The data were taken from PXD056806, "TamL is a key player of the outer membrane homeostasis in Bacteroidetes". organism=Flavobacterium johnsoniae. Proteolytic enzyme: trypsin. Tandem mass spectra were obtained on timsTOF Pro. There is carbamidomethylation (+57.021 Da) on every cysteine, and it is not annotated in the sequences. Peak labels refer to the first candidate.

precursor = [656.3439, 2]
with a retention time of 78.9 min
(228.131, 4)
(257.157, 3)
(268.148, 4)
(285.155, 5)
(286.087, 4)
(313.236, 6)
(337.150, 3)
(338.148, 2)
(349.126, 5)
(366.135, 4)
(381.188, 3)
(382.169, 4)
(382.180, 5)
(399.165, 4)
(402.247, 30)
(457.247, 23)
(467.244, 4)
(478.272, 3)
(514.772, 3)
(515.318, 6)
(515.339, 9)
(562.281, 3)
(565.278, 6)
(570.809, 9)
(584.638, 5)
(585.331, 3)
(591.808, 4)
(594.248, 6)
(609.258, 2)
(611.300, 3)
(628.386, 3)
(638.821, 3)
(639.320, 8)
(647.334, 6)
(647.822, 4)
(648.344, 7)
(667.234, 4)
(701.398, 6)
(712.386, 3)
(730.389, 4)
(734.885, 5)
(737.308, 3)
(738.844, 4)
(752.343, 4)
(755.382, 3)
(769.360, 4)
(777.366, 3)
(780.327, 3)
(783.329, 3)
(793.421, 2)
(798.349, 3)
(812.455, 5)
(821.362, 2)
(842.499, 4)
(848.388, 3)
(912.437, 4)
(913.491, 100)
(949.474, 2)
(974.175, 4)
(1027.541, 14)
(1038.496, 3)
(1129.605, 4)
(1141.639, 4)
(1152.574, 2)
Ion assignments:
* 257.157 = a(3)
* 285.155 = b(3)
* 381.188 = b(4)-H2O
* 382.169 = b(4)-NH3
* 399.165 = int(PDW)
* 402.247 = y(4)
* 457.247 = y(8)++
* 515.339 = y(5)
* 570.809 = y(10)++
* 594.248 = b(6)-NH3
* 647.334 = prec-H2O++
* 647.822 = prec-NH3++
* 701.398 = y(6)
* 780.327 = b(7)-NH3
* 913.491 = y(8)
* 1027.541 = y(9)
Peptide candidates: {"GNINPDWIGGIR": "99%"}
PTMs: none | Precursor error: +0.1 ppm | Matched intensity: 55% | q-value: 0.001 | Source protein: SusC-like TonB-dependent receptor (Fjoh_0403, A5FMY7) | Species: Flavobacterium johnsoniae | Stretches of unproven order: G1-N2, P5-D6, G9-R12